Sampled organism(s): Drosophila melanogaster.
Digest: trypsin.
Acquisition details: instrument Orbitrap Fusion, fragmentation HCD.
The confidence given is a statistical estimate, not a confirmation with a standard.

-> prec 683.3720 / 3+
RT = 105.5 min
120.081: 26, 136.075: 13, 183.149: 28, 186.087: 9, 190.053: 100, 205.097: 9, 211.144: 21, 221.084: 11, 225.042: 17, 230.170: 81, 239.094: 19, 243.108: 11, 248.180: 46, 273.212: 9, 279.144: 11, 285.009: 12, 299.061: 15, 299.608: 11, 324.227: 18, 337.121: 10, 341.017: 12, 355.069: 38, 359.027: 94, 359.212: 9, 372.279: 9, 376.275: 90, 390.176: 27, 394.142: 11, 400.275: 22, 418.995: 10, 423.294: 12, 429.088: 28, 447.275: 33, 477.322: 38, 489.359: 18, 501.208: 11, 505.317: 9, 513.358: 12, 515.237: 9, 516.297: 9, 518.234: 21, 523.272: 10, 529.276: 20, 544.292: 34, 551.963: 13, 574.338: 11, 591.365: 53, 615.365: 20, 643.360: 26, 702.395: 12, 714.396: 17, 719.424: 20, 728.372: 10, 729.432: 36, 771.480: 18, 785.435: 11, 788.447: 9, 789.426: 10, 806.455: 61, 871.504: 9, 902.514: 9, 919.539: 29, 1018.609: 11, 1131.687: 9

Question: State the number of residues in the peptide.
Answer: Its length is 16 residues.

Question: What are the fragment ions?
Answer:
- 376.275: y1 +K(+229.16)
- 477.322: y2 +T
- 591.365: y3 +N
- 719.424: y4 +Q
- 806.455: y5 +S
- 919.539: y6 +L
- 1018.609: y7 +V
- 1131.687: y8 +L
- 190.053: b1 +(+42.01)-M(+15.99)
- 337.121: b2 +F
- 394.142: b3 +G
- 574.338: y3-NH3
- 702.395: y4-NH3
- 788.447: y5-H2O
- 789.426: y5-NH3
- 902.514: y6-NH3
- 243.108: internal GGQ
- 324.227: internal PIL
- 390.176: internal FGGQ
- 423.294: internal PILV
- 120.081: F immonium
- 230.170: cleaved tag

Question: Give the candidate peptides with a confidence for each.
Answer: (+42.01)-M(+15.99)FGGQQPILVLSQNTK(+229.16) [99%]

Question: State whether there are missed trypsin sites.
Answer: No site was missed.

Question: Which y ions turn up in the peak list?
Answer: y1, y2, y3, y4, y5, y6, y7 and y8.

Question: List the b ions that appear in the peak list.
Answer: b1, b2 and b3.